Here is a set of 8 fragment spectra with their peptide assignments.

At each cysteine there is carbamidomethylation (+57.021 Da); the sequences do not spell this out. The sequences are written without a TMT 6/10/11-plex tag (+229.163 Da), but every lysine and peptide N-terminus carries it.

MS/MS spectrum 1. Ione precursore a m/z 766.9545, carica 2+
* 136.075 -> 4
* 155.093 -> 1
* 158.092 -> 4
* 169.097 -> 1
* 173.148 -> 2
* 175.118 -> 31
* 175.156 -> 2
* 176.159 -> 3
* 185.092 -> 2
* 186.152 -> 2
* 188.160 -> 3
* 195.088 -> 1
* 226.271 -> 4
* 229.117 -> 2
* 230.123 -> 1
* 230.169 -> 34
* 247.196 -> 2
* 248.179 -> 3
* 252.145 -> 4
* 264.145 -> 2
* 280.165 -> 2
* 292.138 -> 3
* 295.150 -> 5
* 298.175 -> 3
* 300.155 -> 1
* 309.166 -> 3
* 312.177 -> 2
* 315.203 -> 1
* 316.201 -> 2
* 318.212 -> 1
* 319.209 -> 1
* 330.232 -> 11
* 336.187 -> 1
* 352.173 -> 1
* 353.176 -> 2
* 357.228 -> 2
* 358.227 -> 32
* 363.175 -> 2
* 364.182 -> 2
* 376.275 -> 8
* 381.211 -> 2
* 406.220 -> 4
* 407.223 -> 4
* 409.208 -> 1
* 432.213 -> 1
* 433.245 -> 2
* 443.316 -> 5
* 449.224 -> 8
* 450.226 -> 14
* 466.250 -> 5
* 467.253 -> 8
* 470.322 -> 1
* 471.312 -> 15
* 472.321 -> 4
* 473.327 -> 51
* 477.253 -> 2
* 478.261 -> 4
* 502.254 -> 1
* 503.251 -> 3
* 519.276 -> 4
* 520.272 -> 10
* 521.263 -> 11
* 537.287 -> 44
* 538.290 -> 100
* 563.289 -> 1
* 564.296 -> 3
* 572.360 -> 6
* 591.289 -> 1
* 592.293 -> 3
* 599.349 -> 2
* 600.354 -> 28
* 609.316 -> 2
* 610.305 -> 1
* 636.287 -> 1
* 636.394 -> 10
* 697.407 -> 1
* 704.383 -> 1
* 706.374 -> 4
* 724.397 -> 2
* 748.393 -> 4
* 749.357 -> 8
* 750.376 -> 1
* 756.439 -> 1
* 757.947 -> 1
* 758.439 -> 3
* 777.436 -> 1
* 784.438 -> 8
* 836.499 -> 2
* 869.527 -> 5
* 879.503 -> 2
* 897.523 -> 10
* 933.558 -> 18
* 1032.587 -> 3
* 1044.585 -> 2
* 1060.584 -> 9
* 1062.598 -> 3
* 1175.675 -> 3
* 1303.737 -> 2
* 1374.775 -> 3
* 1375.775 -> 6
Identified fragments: y1+ at 376.275, y2+ at 473.327, y3+ at 636.394, y5+ at 836.499, y6+ at 933.558, y7+ at 1062.598, y8+ at 1175.675, b1+ at 358.227, b2+ at 471.312, b3+ at 600.354, b4+ at 697.407, b5+ at 784.438, b6+ at 897.523, b7+ at 1060.584, y7-H2O+ at 1044.585, b6-H2O+ at 879.503, a1+ at 330.232, a2+ at 443.316, a3+ at 572.360, a5+ at 756.439, a6+ at 869.527, a7+ at 1032.587, precursor-H2O++ at 757.947, precursor-NH3++ at 758.439, int PSL-H2O at 280.165, int PSL at 298.175, immonium Y at 136.075, tag ion at 230.169
Peptide call: QIEPSLYPK, probability 0.99
Modified residues: only the fixed ones
Elemental formula: C66[13C]8H119N13[15N]2O19
Calculated monoisotopic mass: 1531.9016 Da
Explained intensity: 42%
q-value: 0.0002
Protein match: RNA polymerase II-associated protein 3 (RPAP3, Q9H6T3)
Position in protein: 572-580
Observed mass: 1531.894 Da

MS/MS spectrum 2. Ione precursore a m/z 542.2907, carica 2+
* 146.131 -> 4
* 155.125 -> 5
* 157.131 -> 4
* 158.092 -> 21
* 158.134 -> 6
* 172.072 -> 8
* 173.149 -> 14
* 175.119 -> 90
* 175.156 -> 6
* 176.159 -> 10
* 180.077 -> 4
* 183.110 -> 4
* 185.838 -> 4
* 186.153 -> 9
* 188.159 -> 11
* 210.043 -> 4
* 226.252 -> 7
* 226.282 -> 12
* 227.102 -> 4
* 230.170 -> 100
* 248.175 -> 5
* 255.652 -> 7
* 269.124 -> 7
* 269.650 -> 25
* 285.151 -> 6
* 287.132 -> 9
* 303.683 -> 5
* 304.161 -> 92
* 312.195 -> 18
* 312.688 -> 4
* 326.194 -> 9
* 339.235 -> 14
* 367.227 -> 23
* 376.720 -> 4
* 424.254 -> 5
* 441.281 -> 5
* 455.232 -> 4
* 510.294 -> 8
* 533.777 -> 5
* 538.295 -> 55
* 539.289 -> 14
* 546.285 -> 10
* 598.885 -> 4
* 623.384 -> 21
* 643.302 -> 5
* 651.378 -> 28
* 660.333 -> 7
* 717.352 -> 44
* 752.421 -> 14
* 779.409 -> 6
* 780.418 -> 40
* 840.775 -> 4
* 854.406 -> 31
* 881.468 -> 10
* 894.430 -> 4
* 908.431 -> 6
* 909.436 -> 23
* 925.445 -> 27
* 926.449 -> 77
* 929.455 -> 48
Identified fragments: y1+ at 175.119, y2+ at 304.161, y4+ at 546.285, y5+ at 660.333, y6+ at 717.352, b1+ at 367.227, b2+ at 424.254, b3+ at 538.295, b4+ at 651.378, b4++ at 326.194, b5+ at 780.418, b6++ at 455.232, y1-NH3+ at 158.092, y2-NH3+ at 287.132, y5-NH3+ at 643.302, a1+ at 339.235, a3+ at 510.294, a4+ at 623.384, a5+ at 752.421, precursor-NH3++ at 533.777, int GN at 172.072, tag ion at 230.170
Peptide call: HGNIEER, probability 0.99
Modified residues: only the fixed ones
Elemental formula: C42[13C]4H75N14[15N]O15
Calculated monoisotopic mass: 1082.5672 Da
Explained intensity: 58%
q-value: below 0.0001
Observed mass: 1082.567 Da

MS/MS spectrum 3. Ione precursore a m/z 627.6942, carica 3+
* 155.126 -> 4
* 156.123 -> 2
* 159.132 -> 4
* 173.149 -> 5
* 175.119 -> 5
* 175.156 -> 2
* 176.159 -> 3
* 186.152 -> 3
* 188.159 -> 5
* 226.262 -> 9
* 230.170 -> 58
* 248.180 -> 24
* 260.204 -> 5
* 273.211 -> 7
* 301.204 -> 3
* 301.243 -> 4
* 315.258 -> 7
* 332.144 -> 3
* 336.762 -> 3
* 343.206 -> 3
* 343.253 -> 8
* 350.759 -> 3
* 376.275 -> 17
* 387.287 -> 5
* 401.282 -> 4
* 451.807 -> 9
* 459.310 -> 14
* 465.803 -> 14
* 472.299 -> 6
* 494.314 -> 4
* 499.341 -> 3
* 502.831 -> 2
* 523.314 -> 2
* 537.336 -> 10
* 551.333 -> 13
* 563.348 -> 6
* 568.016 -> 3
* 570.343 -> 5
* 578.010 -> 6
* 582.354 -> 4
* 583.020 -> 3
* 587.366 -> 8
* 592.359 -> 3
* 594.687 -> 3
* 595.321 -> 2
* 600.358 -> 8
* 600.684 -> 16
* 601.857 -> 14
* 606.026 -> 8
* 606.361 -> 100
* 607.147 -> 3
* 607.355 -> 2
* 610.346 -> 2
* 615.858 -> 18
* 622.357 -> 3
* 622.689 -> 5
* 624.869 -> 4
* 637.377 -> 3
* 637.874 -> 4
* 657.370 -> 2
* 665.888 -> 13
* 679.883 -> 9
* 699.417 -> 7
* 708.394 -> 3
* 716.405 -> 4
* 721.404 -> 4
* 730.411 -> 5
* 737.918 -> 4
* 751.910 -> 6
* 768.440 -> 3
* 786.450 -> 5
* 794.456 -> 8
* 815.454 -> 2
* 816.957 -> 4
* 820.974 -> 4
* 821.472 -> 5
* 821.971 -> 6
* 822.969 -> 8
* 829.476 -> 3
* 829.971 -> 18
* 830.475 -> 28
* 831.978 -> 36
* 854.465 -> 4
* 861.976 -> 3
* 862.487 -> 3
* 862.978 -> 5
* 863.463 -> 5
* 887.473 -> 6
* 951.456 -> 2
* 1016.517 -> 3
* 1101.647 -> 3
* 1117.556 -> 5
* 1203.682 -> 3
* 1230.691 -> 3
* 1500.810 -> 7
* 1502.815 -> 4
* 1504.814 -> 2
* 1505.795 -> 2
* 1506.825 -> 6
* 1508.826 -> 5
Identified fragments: y1+ at 376.275, y2+ at 523.314, b1+ at 343.253, b2++ at 350.759, b3++ at 401.282, b4++ at 465.803, b5++ at 494.314, b6+ at 1101.647, b6++ at 551.333, b7+ at 1230.691, b7++ at 615.858, b8++ at 679.883, b9+ at 1505.795, y2-CH4SO+ at 459.310, y3-CH4SO+ at 587.366, y6-CH4SO+ at 887.473, y7-CH4SO+ at 1016.517, a1+ at 315.258, precursor-CH4SO+++ at 606.361, tag ion at 230.170
Peptide call: LKTEGNEQM(ox)K, probability 0.90
Modified residues: oxidation on M9
Elemental formula: C72[13C]12H144N17[15N]3O25S
Calculated monoisotopic mass: 1880.0646 Da
Explained intensity: 39%
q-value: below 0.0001
Protein match: Small glutamine-rich tetratricopeptide repeat-containing protein alpha (SGTA, O43765)
Position in protein: 94-103
Observed mass: 1880.061 Da

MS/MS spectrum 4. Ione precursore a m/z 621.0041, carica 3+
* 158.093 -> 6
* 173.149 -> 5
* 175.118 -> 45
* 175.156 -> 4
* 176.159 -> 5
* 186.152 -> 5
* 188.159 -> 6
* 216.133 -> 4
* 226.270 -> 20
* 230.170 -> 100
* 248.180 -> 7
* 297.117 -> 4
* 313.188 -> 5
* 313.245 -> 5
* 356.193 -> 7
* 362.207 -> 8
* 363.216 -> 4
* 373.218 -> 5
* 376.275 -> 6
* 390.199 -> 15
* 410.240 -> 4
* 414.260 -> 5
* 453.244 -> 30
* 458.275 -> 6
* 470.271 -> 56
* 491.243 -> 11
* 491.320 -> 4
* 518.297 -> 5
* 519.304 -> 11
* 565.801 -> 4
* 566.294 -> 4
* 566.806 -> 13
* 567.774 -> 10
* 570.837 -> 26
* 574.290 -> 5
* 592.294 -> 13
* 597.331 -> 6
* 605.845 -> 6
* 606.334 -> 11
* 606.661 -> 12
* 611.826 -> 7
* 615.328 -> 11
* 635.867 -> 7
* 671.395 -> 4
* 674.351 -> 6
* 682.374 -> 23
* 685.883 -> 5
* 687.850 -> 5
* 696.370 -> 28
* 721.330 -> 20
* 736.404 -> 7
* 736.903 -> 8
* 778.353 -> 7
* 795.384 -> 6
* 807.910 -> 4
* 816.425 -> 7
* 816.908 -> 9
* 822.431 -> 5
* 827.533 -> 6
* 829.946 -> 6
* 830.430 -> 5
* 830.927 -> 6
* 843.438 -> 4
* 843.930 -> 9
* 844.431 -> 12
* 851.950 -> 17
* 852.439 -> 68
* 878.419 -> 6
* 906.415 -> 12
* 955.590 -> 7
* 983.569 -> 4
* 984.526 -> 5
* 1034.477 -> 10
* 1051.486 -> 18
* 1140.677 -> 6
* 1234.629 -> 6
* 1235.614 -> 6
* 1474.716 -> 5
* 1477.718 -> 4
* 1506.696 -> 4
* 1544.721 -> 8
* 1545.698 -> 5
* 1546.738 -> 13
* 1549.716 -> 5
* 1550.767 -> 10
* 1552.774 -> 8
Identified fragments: y1+ at 175.118, y3+ at 373.218, y4+ at 470.271, y5+ at 827.533, y6+ at 955.590, y8+ at 1140.677, y8++ at 570.837, y10++ at 685.883, y11++ at 736.404, b1+ at 390.199, b2+ at 491.243, b3+ at 592.294, b4+ at 721.330, b5+ at 778.353, b6+ at 906.415, b7+ at 1034.477, b8++ at 696.370, y1-NH3+ at 158.093, y3-NH3+ at 356.193, y4-NH3+ at 453.244, b3-H2O+ at 574.290, b8-NH3++ at 687.850, a1+ at 362.207, a6+ at 878.419, precursor-NH3+++ at 615.328, tag ion at 230.170, y11++ isotope at 736.903
Peptide call: CTTEGQQKPPTR, probability 0.99
Modified residues: only the fixed ones
Elemental formula: C72[13C]8H135N21[15N]2O25S
Calculated monoisotopic mass: 1859.9929 Da
Explained intensity: 49%
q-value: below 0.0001
Protein match: Vezatin (VEZT, Q9HBM0)
Position in protein: 41-52
Observed mass: 1859.990 Da

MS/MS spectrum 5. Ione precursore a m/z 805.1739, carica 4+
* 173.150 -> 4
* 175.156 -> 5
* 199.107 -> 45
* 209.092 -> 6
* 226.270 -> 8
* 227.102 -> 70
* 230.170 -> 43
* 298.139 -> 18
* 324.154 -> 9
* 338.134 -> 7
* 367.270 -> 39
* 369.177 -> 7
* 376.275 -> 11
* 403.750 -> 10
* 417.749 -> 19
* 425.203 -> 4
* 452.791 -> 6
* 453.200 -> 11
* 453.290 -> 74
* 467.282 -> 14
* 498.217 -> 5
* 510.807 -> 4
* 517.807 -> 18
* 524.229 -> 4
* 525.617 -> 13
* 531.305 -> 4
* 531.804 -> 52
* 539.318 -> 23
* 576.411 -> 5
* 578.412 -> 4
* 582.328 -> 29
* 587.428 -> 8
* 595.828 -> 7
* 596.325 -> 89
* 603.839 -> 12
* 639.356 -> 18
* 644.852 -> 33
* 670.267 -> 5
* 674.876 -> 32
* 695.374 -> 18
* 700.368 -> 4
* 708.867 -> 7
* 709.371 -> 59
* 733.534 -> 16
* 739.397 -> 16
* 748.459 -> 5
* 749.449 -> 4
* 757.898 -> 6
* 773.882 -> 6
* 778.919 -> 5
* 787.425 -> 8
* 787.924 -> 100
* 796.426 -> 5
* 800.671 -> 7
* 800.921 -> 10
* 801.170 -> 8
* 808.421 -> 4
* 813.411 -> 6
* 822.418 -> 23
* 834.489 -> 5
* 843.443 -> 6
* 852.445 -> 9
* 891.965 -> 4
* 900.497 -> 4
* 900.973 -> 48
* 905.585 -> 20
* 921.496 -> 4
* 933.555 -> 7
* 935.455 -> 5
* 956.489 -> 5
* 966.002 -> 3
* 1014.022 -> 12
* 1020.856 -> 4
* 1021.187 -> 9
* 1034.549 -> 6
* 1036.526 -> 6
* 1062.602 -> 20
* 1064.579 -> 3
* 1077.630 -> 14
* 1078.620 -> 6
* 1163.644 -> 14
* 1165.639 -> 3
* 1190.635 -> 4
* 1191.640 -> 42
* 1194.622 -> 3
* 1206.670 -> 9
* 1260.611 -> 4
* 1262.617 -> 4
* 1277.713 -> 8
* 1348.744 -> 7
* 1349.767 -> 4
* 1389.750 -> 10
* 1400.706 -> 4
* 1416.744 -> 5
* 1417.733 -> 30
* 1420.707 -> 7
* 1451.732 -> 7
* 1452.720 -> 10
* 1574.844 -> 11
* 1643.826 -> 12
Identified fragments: y1+ at 376.275, y2+ at 733.534, y2++ at 367.270, y4+ at 905.585, y4++ at 453.290, y5++ at 510.807, y6+ at 1077.630, y6++ at 539.318, y7+ at 1206.670, y7++ at 603.839, y8+ at 1277.713, y8++ at 639.356, y9+ at 1348.744, y9++ at 674.876, y10++ at 739.397, y11+ at 1574.844, y11++ at 787.924, y11+++ at 525.617, y12++ at 852.445, y13++ at 900.973, y15++ at 1014.022, b1+ at 587.428, b3+ at 834.489, b3++ at 417.749, b4+ at 933.555, b4++ at 467.282, b5+ at 1062.602, b5++ at 531.804, b6+ at 1191.640, b6++ at 596.325, b7++ at 644.852, b8+ at 1417.733, b8++ at 709.371, b9++ at 757.898, b10+ at 1643.826, b10++ at 822.418, y11-H2O++ at 778.919, y12-H2O++ at 843.443, y13-H2O++ at 891.965, y14-H2O++ at 956.489, b8-NH3+ at 1400.706, b8-H2O++ at 700.368, b10-H2O++ at 813.411, a6+ at 1163.644, a8+ at 1389.750, precursor-H2O++++ at 800.671, precursor-NH3++++ at 800.921, int EP-CO at 199.107, int EP-H2O at 209.092, int EP at 227.102, int PEA at 298.139, int PEP at 324.154, int PEAA at 369.177, int EPEP at 453.200, int PEAAE at 498.217, tag ion at 230.170, precursor-NH3++++ isotope at 801.170
Peptide call: KSCVEEPEPEPEAAEGDGDKK, probability 0.99
Modified residues: only the fixed ones
Elemental formula: C126[13C]16H229N29[15N]4O48S
Calculated monoisotopic mass: 3216.6632 Da
Explained intensity: 81%
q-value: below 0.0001
Protein match: Hepatoma-derived growth factor (HDGF, P51858)
Position in protein: 106-126
Observed mass: 3216.666 Da

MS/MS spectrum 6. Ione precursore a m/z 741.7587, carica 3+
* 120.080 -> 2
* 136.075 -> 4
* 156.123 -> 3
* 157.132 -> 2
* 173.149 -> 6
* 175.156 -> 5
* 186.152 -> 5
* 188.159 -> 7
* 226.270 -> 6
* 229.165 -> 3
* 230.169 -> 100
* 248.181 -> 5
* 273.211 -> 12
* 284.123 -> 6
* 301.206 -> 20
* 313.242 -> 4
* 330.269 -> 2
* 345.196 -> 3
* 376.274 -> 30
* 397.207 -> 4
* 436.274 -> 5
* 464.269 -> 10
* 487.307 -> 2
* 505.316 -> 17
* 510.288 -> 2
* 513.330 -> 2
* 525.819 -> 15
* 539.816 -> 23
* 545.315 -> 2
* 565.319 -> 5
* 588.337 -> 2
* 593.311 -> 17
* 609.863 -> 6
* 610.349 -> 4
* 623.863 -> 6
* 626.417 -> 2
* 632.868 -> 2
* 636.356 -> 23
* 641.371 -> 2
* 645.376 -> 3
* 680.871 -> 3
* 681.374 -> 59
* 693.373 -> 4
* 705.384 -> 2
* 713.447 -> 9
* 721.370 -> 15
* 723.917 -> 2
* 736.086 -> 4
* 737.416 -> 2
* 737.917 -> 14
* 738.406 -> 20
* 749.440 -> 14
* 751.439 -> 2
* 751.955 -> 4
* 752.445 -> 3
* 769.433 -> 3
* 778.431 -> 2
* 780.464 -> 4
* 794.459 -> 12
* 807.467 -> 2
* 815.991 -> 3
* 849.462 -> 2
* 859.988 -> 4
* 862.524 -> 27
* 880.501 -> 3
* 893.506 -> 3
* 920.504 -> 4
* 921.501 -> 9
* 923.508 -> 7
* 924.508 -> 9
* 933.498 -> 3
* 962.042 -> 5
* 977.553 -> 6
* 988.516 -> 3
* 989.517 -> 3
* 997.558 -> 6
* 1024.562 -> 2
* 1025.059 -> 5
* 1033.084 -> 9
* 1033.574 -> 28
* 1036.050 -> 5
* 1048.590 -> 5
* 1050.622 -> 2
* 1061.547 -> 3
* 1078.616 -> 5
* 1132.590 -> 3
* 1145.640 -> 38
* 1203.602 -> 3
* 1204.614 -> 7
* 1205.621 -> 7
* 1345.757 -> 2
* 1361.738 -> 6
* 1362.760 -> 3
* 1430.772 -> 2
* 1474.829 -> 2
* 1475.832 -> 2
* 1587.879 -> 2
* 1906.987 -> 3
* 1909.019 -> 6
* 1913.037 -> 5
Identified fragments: y1+ at 376.274, y2+ at 505.316, y3+ at 636.356, y4+ at 749.440, y5+ at 862.524, y6+ at 977.553, y7+ at 1048.590, y8+ at 1145.640, y9++ at 751.955, y11++ at 880.501, y12++ at 962.042, b1+ at 301.206, b2+ at 464.269, b3+ at 593.311, b4+ at 721.370, b5+ at 1078.616, b5++ at 539.816, b6++ at 588.337, b7++ at 623.863, b8+ at 1361.738, b8++ at 681.374, b9+ at 1474.829, b9++ at 737.917, b10++ at 794.459, b12++ at 924.508, y2-H2O+ at 487.307, y10-NH3++ at 807.467, a1+ at 273.211, a2+ at 436.274, a3+ at 565.319, a4+ at 693.373, precursor-NH3+++ at 736.086, int PAD at 284.123, int PADL at 397.207, int PADLL at 510.288, int YEQK at 778.431, immonium Y at 136.075, tag ion at 230.169, b9+ isotope at 1475.832
Peptide call: AYEQKPADLLMEK, probability 0.99
Modified residues: only the fixed ones
Elemental formula: C92[13C]12H170N19[15N]3O28S
Calculated monoisotopic mass: 2222.2589 Da
Explained intensity: 64%
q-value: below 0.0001
Protein match: DNA excision repair protein ERCC-1 (ERCC1, P07992)
Position in protein: 214-226
Observed mass: 2222.254 Da

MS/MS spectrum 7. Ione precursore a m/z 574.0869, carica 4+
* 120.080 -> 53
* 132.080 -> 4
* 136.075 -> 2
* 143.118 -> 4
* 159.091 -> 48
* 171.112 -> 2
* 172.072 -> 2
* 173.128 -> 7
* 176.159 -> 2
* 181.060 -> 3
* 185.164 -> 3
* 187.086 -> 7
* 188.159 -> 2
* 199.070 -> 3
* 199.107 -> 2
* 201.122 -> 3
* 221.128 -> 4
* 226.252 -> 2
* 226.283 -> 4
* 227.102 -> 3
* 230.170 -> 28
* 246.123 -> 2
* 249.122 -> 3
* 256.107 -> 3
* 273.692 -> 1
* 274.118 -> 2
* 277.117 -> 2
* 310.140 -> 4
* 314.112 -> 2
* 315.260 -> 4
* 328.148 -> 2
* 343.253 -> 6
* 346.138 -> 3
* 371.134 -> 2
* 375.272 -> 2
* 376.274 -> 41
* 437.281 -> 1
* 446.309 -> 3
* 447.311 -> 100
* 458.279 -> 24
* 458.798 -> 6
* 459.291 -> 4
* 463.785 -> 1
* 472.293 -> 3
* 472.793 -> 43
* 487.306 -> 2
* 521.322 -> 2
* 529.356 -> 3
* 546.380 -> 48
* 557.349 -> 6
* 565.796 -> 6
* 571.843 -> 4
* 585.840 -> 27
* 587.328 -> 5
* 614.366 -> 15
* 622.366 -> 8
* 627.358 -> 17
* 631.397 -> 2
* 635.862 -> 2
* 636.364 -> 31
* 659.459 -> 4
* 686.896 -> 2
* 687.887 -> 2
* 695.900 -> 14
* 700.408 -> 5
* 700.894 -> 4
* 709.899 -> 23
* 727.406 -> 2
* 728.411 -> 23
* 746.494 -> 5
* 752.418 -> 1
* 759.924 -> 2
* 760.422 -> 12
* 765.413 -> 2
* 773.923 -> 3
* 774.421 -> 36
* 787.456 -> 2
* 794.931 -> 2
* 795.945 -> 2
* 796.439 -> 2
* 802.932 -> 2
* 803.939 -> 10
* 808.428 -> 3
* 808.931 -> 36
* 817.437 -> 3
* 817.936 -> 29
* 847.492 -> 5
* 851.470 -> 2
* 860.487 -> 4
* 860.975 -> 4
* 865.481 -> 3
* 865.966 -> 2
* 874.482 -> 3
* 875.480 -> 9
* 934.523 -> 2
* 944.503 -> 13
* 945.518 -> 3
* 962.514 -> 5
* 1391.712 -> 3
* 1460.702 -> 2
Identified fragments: y1+ at 376.274, y2+ at 447.311, y3+ at 546.380, y3++ at 273.692, y4+ at 659.459, y5+ at 746.494, b1+ at 343.253, b2+ at 458.279, b3+ at 587.328, b4++ at 472.793, b5++ at 521.322, b6++ at 585.840, b7++ at 636.364, b8++ at 709.899, b9++ at 774.421, b10++ at 817.936, b11++ at 874.482, y3-NH3+ at 529.356, b4-H2O++ at 463.785, b7-H2O++ at 627.358, b8-H2O++ at 700.894, b9-H2O++ at 765.413, b10-H2O++ at 808.931, b11-NH3++ at 865.966, a1+ at 315.260, int VA-CO at 143.118, int VA at 171.112, int SL-CO at 173.128, int PE-CO at 199.107, int SL at 201.122, int TF-CO at 221.128, int PE at 227.102, int TF at 249.122, int FE at 277.117, int PET-H2O at 310.140, int PET at 328.148, int EK at 487.306, immonium F at 120.080, tag ion at 230.170
Peptide call: IDEKPETFESLVAK, probability 0.99
Modified residues: only the fixed ones
Elemental formula: C96[13C]12H176N19[15N]3O31
Calculated monoisotopic mass: 2292.3185 Da
Explained intensity: 67%
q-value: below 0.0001
Protein match: Kanadaptin (SLC4A1AP, Q9BWU0)
Position in protein: 438-451
Observed mass: 2292.318 Da

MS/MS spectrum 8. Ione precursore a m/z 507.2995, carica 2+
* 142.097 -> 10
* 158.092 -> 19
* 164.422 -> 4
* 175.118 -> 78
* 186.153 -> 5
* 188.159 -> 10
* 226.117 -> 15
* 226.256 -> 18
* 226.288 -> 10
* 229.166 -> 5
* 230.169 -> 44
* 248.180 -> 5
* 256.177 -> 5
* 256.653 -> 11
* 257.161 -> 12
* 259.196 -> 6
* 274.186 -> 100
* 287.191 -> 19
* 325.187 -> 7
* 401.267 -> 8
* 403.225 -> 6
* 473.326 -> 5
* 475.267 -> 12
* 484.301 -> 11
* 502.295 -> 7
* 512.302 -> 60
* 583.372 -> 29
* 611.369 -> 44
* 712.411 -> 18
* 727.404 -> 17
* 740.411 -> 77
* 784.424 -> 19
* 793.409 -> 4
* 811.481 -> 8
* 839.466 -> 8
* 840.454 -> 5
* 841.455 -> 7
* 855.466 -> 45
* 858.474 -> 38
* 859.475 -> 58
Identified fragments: y1+ at 175.118, y2+ at 274.186, y3+ at 403.225, y4+ at 502.295, y6+ at 727.404, b1+ at 287.191, b3+ at 512.302, b4+ at 611.369, b5+ at 740.411, y1-NH3+ at 158.092, y2-H2O+ at 256.177, y2-NH3+ at 257.161, a1+ at 259.196, a3+ at 484.301, a4+ at 583.372, int PQ at 226.117, int PQV at 325.187, tag ion at 230.169
Peptide call: GPQVEVR, probability 0.99
Modified residues: only the fixed ones
Elemental formula: C41[13C]4H77N12[15N]O13
Calculated monoisotopic mass: 1012.5868 Da
Explained intensity: 64%
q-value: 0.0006
Protein match: Protein AHNAK2 (AHNAK2, Q8IVF2)
Position in protein: 1263-1269
Observed mass: 1012.584 Da

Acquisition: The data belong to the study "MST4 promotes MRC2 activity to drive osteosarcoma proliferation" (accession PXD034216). Source organism: Homo sapiens. Recorded for this sample: strain: SaOS-2; material: osteosarcoma cells; tmt mix: MST4 overexpression and empty vector control, three replicates each. Enzymatic digestion was performed using trypsin. Acquired on Orbitrap Fusion with HCD.